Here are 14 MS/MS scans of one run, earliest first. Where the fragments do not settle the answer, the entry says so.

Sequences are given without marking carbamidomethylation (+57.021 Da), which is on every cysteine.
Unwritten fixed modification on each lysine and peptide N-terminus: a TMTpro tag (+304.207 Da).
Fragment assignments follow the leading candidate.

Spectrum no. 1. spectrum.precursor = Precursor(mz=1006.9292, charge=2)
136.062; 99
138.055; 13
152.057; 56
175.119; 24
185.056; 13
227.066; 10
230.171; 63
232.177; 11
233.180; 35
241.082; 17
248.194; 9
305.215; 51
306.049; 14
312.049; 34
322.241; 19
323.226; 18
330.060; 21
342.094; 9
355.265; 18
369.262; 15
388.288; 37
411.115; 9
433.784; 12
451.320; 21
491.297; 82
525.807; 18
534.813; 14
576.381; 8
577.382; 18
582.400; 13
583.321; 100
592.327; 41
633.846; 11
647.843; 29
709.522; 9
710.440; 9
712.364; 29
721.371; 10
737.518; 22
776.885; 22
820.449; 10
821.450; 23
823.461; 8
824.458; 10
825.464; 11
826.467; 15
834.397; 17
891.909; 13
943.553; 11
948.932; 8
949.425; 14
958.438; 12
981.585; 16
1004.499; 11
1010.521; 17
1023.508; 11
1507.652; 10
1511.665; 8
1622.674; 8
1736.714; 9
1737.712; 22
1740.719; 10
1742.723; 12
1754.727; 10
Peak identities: 451.320 y1+ +K, 834.397 y4+ +S[+79.9663]DT, 949.425 y5+ +D, 305.215 cleaved tag
Best candidate: M[+15.9949]S[+79.9663]SVEEDS[+79.9663]DTK at M+1 - 15%; or M[+15.9949]SS[+79.9663]VEEDS[+79.9663]DTK at M+1 - 10%; or M[+15.9949]S[+79.9663]SVEEDSDT[+79.9663]K at M+1 - 5%; or anything else - 70%
The site of the modification is ambiguous.

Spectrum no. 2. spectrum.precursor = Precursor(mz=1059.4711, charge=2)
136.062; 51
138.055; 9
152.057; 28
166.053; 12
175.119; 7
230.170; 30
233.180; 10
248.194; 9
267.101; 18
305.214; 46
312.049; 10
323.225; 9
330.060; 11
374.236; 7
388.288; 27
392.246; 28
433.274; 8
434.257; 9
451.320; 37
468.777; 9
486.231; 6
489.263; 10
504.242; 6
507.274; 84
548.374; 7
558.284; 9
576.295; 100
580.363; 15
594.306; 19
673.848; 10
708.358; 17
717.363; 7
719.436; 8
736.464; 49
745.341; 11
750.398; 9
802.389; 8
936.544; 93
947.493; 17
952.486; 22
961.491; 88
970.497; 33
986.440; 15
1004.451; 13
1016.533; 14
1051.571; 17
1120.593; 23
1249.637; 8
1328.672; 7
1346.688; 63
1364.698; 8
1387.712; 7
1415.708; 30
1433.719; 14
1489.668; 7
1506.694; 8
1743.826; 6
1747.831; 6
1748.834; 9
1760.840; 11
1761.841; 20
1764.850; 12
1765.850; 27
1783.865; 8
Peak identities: 175.119 y1+ +R, 507.274 b2+ +DS, 594.306 b3+ +S, 489.263 b2-H2O+, 576.295 b3-H2O+, 1433.719 b10-H3PO4+, 717.363 b10-H3PO4++, 392.246 a1+, 305.214 cleaved tag
Best candidate: DSSRS[+79.9663]SFRSHFS[+79.9663]PR at M+1 - 25%; or DSSRSS[+79.9663]FRSHFS[+79.9663]PR at M+1 - 25%; or DSSRSSFRS[+79.9663]HFS[+79.9663]PR at M+1 - 10%; or anything else - 40%
The site of the modification is ambiguous.

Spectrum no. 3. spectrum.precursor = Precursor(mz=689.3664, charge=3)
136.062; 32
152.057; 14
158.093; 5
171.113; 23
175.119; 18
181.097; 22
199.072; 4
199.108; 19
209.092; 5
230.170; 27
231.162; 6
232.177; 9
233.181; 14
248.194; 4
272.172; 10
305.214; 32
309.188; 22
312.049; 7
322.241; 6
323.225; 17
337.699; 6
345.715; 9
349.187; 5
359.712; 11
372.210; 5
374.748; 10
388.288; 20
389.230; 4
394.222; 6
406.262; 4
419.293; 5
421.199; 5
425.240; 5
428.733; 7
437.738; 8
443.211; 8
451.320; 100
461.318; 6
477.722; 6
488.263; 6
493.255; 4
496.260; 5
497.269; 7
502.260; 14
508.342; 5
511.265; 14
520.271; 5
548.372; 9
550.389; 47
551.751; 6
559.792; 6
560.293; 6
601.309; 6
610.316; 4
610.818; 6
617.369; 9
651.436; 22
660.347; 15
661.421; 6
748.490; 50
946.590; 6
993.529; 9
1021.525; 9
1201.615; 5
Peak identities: 451.320 y1+ +K, 550.389 y2+ +V, 651.436 y3+ +T, 748.490 y4+ +P, 374.748 y4++, 946.590 y6+ +PT, 461.318 b1+ +R, 231.162 b1++, 617.369 b3-H3PO4+, 309.188 b3-H3PO4++, 359.712 b4-H3PO4++, 443.211 b5-H2O++, 1021.525 b7-H3PO4+, 511.265 b7-H3PO4++, 559.792 b8-H3PO4++, 610.316 b9-H3PO4++, 171.113 internal-PT-CO, 181.097 internal-PT-H2O, 199.108 internal-PT, 305.214 cleaved tag, 560.293 b8-H3PO4++ M+1, 610.818 b9-H3PO4++ M+1
Best candidate: RSS[+79.9663]TSSEPTPTVK at M+1 - 70%; or RS[+79.9663]STSSEPTPTVK at M+1 - 20%
The site of the modification is ambiguous.

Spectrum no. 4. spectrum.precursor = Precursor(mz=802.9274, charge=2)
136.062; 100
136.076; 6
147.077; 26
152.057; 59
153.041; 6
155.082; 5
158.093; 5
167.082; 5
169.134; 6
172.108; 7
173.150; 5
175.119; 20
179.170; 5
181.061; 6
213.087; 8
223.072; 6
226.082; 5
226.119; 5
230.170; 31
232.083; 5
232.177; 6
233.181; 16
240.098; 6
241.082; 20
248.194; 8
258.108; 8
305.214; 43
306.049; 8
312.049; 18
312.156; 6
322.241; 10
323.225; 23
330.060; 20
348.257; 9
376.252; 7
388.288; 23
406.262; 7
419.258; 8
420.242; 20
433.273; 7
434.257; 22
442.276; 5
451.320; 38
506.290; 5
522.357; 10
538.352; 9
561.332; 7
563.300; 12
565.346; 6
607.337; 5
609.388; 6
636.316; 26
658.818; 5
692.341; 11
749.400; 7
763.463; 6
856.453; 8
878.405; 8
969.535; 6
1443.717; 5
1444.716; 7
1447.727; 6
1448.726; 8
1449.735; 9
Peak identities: 451.320 y1+ +K, 522.357 y2+ +A, 609.388 y3+ +S, 856.453 y5+ +CS, 969.535 y6+ +I, 420.242 b1+ +D, 636.316 b3+ +TN[+0.9840], 749.400 b4+ +I, 305.214 cleaved tag
Best candidate: DTN[+0.9840]ICSSAK - 85%; or anything else - 15%
Precursor mass error: +1.9 ppm | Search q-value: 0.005

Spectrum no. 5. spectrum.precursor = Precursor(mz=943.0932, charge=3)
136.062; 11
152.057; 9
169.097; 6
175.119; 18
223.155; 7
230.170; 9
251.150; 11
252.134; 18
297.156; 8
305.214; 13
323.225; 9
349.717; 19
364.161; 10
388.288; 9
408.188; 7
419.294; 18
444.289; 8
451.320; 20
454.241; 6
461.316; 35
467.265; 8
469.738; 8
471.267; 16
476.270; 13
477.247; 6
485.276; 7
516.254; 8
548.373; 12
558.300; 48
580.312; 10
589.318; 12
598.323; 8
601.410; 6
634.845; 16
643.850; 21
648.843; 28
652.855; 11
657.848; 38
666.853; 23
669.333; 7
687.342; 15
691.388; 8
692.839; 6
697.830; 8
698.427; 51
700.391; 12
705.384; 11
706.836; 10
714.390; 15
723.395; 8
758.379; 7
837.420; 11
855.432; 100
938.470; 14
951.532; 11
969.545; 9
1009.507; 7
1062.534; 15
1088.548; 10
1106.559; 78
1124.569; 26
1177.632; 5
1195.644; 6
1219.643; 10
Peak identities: -
Best candidate: not identified

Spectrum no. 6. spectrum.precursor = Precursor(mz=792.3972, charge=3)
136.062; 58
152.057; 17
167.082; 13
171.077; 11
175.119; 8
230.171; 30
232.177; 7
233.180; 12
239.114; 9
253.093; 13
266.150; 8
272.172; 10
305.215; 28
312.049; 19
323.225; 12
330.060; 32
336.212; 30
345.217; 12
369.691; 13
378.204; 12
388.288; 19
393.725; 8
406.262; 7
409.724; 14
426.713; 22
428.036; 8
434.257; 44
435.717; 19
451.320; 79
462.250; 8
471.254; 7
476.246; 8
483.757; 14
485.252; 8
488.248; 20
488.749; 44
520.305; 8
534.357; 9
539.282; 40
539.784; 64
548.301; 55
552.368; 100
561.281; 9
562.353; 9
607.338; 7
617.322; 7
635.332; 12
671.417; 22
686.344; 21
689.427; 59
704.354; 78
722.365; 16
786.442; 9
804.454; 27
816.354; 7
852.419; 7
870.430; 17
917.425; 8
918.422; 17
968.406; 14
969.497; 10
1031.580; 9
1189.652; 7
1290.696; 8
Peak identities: 451.320 y1+ +K, 552.368 y2+ +T, 689.427 y3+ +H, 345.217 y3++, 804.454 y4+ +D, 1031.580 y6+ +NL, 1189.652 y8+ +SA, 1290.696 y9+ +T, 434.257 b1+ +E, 548.301 b2+ +N, 635.332 b3+ +S, 534.357 y2-H2O+, 671.417 y3-H2O+, 336.212 y3-H2O++, 786.442 y4-H2O+, 393.725 y4-H2O++, 617.322 b3-H2O+, 704.354 b4-H3PO4+, 968.406 b6-H2O+, 406.262 a1+, 520.305 a2+, 607.338 a3+, 239.114 internal-HT, 253.093 internal-DH, 305.215 cleaved tag
Best candidate: ENSS[+79.9663]PSVTSANLDHTK - 50%; or ENSSPS[+79.9663]VTSANLDHTK - 45%
The site of the modification is ambiguous.

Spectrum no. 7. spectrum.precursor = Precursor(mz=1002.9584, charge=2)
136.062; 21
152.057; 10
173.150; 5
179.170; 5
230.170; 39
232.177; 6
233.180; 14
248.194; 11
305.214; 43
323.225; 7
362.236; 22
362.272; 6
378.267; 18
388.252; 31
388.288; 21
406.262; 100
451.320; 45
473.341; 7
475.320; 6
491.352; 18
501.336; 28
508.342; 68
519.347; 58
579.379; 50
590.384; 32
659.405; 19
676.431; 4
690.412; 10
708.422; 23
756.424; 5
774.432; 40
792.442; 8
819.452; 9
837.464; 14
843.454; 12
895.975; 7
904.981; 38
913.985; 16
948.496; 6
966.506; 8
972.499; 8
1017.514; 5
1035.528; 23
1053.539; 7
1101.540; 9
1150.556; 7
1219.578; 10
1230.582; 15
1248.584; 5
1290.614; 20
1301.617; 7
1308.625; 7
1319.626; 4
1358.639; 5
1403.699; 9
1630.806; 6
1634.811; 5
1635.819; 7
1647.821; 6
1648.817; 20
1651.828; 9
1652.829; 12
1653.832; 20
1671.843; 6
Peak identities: -
Best candidate: unidentified

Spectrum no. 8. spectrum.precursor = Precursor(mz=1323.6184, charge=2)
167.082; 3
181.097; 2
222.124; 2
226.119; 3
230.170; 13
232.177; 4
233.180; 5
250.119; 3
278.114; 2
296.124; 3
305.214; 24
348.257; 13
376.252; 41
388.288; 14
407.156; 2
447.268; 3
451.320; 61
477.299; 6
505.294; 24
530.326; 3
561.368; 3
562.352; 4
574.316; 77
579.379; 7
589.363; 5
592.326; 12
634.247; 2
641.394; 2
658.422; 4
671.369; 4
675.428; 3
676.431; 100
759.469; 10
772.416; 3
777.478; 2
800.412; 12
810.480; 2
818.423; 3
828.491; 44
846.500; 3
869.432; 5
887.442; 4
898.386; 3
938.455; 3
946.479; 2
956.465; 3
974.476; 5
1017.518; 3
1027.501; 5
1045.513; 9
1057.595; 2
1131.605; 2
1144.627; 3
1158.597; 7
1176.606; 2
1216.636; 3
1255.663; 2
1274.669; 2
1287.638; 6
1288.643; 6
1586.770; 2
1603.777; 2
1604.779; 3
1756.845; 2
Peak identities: 451.320 y1+ +K, 579.379 y2+ +Q, 676.431 y3+ +P, 777.478 y4+ +T, 376.252 b1+ +A, 505.294 b2+ +E, 898.386 b5+ +S[+79.9663]PE, 561.368 y2-H2O+, 562.352 y2-NH3+, 658.422 y3-H2O+, 759.469 y4-H2O+, 846.500 y5-H3PO4+, 574.316 b3-H3PO4+, 671.369 b4-H3PO4+, 800.412 b5-H3PO4+, 1158.597 b9-H3PO4+, 1287.638 b10-H3PO4+, 1603.777 b13-H3PO4+, 348.257 a1+, 477.299 a2+, 226.119 internal-PQ, 305.214 cleaved tag, 1288.643 b10-H3PO4+ M+1, 1604.779 b13-H3PO4+ M+1
Best candidate: AES[+79.9663]PETSAVESTQS[+79.9663]TPQK at M+1 - 50%; or AES[+79.9663]PETSAVESTQST[+79.9663]PQK at M+1 - 30%; or anything else - 20%
The site of the modification is ambiguous.

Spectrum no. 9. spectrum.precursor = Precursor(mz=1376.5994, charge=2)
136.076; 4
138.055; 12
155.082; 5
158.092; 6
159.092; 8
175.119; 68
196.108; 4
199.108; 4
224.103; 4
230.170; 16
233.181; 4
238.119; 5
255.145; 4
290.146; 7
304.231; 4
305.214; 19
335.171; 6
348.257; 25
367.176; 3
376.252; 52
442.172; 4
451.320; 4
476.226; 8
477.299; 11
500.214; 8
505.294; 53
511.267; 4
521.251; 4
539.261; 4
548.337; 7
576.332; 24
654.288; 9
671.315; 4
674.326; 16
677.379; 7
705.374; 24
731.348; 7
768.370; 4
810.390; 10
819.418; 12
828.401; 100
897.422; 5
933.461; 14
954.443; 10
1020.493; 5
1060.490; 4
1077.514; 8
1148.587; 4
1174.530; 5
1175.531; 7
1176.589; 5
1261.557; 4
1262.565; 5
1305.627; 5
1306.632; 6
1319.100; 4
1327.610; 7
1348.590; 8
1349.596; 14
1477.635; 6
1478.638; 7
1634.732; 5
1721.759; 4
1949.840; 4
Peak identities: 175.119 y1+ +R, 290.146 y2+ +D, 476.226 y3+ +W, 674.326 y5+ +PT, 731.348 y6+ +G, 828.401 y7+ +P, 376.252 b1+ +A, 505.294 b2+ +E, 576.332 b3+ +A, 705.374 b4+ +E, 819.418 b5+ +N, 933.461 b6+ +N, 1020.493 b7+ +S, 1077.514 b8+ +G, 1176.589 b9+ +V, 1305.627 b10+ +E, 158.092 y1-NH3+, 810.390 y7-H2O+, 897.422 y8-H3PO4+, 954.443 y9-H3PO4+, 1174.530 y11-H3PO4+, 1261.557 y12-H3PO4+, 1348.590 y13-H3PO4+, 1477.635 y14-H3PO4+, 1060.490 b8-NH3+, 348.257 a1+, 477.299 a2+, 548.337 a3+, 677.379 a4+, 1148.587 a9+, 155.082 internal-PG, 199.108 internal-PT, 500.214 internal-PTWD, 539.261 internal-PGPTW, 654.288 internal-PGPTWD, 136.076 immonium Y, 159.092 immonium W, 305.214 cleaved tag, 1175.531 y11-H3PO4+ M+1, 1262.565 y12-H3PO4+ M+1, 1306.632 b10+ M+1, 1349.596 y13-H3PO4+ M+1, 1478.638 y14-H3PO4+ M+1
Best candidate: AEAENNSGVESSGYGS[+79.9663]PGPTWDR at M+1 - 99%

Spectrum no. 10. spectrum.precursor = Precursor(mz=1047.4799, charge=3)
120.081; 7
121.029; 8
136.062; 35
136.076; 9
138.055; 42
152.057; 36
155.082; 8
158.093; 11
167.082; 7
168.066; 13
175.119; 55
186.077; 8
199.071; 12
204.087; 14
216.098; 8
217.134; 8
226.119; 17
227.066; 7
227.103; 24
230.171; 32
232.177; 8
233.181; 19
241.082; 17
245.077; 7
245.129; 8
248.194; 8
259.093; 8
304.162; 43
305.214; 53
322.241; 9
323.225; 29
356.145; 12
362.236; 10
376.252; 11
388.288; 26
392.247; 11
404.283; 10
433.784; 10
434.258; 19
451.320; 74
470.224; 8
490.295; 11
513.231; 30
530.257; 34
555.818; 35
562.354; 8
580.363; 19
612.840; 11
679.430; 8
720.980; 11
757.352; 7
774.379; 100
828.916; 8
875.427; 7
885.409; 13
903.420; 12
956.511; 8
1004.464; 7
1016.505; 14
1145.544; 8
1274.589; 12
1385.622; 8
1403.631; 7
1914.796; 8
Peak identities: 175.119 y1+ +R, 304.162 y2+ +E, 530.257 y4+ +PE, 774.379 y6+ +PF, 903.420 y7+ +E, 1016.505 y8+ +I, 1145.544 y9+ +E, 1274.589 y10+ +E, 1403.631 y11+ +E, 434.258 b1+ +E, 433.784 b2++ +K, 555.818 b4++ +ED, 612.840 b5++ +N, 158.093 y1-NH3+, 513.231 y4-NH3+, 757.352 y6-NH3+, 885.409 y7-H2O+, 1385.622 y11-H2O+, 356.145 internal-PEE, 120.081 immonium F, 305.214 cleaved tag
Best candidate: EKEDNSS[+79.9663]EEEEEIEPFPEER at M+1 - 55%; or EKEDNS[+79.9663]SEEEEEIEPFPEER at M+1 - 45%
The site of the modification is ambiguous.

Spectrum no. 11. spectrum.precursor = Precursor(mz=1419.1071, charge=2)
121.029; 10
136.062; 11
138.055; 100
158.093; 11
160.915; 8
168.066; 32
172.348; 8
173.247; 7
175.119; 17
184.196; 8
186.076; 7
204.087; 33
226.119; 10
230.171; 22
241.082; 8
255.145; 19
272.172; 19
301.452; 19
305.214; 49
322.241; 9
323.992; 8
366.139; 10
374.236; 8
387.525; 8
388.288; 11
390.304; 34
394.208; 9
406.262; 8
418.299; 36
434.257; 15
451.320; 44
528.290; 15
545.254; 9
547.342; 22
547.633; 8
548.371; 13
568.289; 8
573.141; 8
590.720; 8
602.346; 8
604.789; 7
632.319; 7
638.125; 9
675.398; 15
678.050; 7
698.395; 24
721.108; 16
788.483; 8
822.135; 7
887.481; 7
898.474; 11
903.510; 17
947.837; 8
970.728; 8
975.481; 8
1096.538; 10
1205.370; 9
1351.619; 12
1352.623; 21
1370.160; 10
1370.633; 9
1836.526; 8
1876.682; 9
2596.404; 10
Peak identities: 175.119 y1+ +R, 272.172 y2+ +P, 528.290 y4+ +QQ, 698.395 y6+ +AV, 898.474 y8+ +AE, 418.299 b1+ +I, 547.342 b2+ +E, 675.398 b3+ +Q, 788.483 b4+ +L, 903.510 b5+ +D, 158.093 y1-NH3+, 255.145 y2-NH3+, 1096.538 y10-H3PO4+, 390.304 a1+, 305.214 cleaved tag
Best candidate: IEQLDGVDDGT[+79.9663]DS[+79.9663]EAEAVQQPR at M+1 - 90%
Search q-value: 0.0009

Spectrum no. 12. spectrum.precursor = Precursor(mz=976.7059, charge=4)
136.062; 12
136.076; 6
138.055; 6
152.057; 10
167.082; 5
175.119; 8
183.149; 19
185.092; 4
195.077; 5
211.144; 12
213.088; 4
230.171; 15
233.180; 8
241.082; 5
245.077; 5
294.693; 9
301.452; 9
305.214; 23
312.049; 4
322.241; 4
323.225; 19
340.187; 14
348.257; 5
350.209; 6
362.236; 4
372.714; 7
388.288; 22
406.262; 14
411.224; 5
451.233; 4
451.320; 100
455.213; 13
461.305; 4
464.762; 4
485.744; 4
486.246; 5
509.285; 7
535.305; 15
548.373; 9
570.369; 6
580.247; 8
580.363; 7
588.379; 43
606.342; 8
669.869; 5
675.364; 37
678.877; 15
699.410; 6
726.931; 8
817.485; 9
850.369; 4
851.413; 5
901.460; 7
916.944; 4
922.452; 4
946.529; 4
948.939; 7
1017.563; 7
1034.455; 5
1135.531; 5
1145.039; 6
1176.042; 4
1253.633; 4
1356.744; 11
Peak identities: 451.320 y1+ +K, 588.379 y2+ +H, 294.693 y2++, 817.485 y4+ +TQ, 946.529 y5+ +E, 1017.563 y6+ +A, 509.285 y6++, 1356.744 y9+ +PLE, 678.877 y9++, 406.262 b1+ +T, 535.305 b2+ +E, 606.342 b3+ +A, 570.369 y2-H2O+, 699.410 y3-NH3+, 350.209 y3-NH3++, 464.762 y5-H2O++, 669.869 y9-H2O++, 675.364 b4-H3PO4+, 901.460 b6-H3PO4+, 167.082 internal-PS-H2O, 183.149 internal-PL-CO, 185.092 internal-PS, 211.144 internal-PL, 213.088 internal-DP, 245.077 internal-ED, 340.187 internal-PLE, 411.224 internal-PLEA, 455.213 internal-IEDP, 580.247 internal-PSHGSN, 305.214 cleaved tag
Best candidate: TEAS[+79.9663]PESMLS[+79.9663]PSHGSNLIEDPLEAETQHK at M+1 - 50%; or TEAS[+79.9663]PES[+79.9663]MLSPSHGSNLIEDPLEAETQHK at M+1 - 20%; or TEAS[+79.9663]PESMLSPS[+79.9663]HGSNLIEDPLEAETQHK at M+1 - 10%; or TEAS[+79.9663]PESMLSPSHGS[+79.9663]NLIEDPLEAETQHK at M+1 - 10%
The site of the modification is ambiguous.

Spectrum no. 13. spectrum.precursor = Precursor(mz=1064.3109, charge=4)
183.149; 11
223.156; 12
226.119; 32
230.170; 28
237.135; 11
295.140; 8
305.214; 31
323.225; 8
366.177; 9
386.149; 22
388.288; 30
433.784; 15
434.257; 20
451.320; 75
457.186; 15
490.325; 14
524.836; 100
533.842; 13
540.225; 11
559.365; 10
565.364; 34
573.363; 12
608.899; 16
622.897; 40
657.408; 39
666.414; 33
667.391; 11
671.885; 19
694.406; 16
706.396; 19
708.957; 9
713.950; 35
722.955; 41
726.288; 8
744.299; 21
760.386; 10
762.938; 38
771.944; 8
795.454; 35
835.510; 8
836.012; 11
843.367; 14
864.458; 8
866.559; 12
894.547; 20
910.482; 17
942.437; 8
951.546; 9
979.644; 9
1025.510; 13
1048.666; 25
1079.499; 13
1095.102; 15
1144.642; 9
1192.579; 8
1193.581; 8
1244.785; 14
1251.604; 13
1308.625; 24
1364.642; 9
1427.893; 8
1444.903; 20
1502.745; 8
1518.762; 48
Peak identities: 451.320 y1+ +K, 565.364 y2+ +N, 694.406 y3+ +E, 795.454 y4+ +T, 910.482 y5+ +D, 1025.510 y6+ +D, 1251.604 y8+ +PE, 1308.625 y9+ +G, 1518.762 y11+ +PI, 434.257 b1+ +E, 866.559 b2+ +K, 433.784 b2++, 979.644 b3+ +I, 490.325 b3++, 671.885 b6++ +S[+79.9663]PV, 771.944 b8++ +SL, 1048.666 b4-H3PO4+, 524.836 b4-H3PO4++, 573.363 b5-H3PO4++, 1244.785 b6-H3PO4+, 622.897 b6-H3PO4++, 666.414 b7-H3PO4++, 706.396 b7-H2O++, 1444.903 b8-H3PO4+, 722.955 b8-H3PO4++, 762.938 b8-H2O++, 835.510 b10-H3PO4++, 226.119 internal-PQ, 237.135 internal-VH, 386.149 internal-PQC, 457.186 internal-PQCA, 305.214 cleaved tag, 836.012 b10-H3PO4++ M+1
Best candidate: EKIS[+79.9663]PVSLPQCATGEVVHIPIGPEDDTENK at M+2 - 98%
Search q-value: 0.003

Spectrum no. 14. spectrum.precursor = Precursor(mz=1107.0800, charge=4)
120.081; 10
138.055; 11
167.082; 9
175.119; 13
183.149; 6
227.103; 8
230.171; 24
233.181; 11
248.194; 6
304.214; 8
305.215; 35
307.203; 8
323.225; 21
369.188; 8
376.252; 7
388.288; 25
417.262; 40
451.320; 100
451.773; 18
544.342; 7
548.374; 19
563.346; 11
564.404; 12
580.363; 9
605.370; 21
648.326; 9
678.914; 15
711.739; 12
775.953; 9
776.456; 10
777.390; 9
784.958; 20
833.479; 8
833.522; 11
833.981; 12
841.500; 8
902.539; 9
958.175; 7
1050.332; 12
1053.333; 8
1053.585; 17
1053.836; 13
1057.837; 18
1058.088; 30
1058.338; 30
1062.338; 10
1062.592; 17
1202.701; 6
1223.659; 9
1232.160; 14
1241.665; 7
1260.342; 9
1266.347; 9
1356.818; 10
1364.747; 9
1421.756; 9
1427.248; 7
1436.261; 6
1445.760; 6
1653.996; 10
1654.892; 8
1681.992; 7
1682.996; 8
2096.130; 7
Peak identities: 451.320 y1+ +K, 304.214 y2++ +R, 833.522 y4+ +PE, 417.262 y4++, 605.370 b3+ +GSR, 784.958 b12++, 1681.992 b13+ +L, 841.500 b13++, 902.539 y5-H3PO4+, 451.773 y5-H3PO4++, 1356.818 y9-H3PO4+, 678.914 y9-H3PO4++, 833.479 y12-H3PO4++, 775.953 b12-H2O++, 1232.160 b20-H3PO4++, 1436.261 b24-H3PO4++, 1653.996 a13+, 369.188 internal-PRD, 305.215 cleaved tag, 776.456 b12-H2O++ M+1, 833.981 y12-H3PO4++ M+1, 1682.996 b13+ M+1
Best candidate: GSRPPLILQSQSLPCSS[+79.9663]PRDVPPDILLDS[+79.9663]PERK at M+2 - 70%; or GSRPPLILQSQSLPCS[+79.9663]SPRDVPPDILLDS[+79.9663]PERK at M+2 - 15%
The site of the modification is ambiguous.

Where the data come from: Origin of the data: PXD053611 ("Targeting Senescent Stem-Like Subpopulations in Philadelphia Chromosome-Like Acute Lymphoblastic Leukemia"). The sample material stems from Mus musculus. Sample details: run type: fraction series; material: leukemia cells from xenograft; health: CRLF2-rearranged Ph-like B-cell acute lymphoblastic leukemia; treatment: ruxolitinib in vivo; extract: TiO2 phosphopeptide enrichment; mixed channels: ruxolitinib 0, 3, 7, 28, 56 days in two xenograft models; fraction: 7. Enzymatic digestion was performed using trypsin. Setup: Q Exactive HF, HCD.